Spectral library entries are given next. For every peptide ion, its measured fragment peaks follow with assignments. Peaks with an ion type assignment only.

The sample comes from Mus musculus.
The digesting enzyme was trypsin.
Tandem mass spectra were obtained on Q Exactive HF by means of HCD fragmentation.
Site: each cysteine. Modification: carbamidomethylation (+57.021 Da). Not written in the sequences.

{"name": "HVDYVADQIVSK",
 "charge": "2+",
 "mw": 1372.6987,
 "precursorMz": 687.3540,
 "peaks": [[129.10,28,"y1-H2O"],[130.09,14,"y1-NH3"],[136.08,18,"Y immonium"],[147.11,23,"y1"],[187.07,8,"int. AD"],[209.14,100,"a2"],[216.13,8,"y2-H2O"],[234.14,35,"y2"],[237.13,57,"b2"],[315.13,11,"int. ADQ"],[333.21,20,"y3"],[334.15,11,"b3-H2O"],[352.16,16,"b3"],[378.17,10,"int. VDY"],[515.22,15,"b4"],[574.35,9,"y5"],[614.29,20,"b5"],[685.33,12,"b6"],[760.42,9,"y7"],[800.36,14,"b7"],[928.41,35,"b8"],[1041.51,12,"b9"],[1137.58,26,"y10"]]}
Confidence: 99%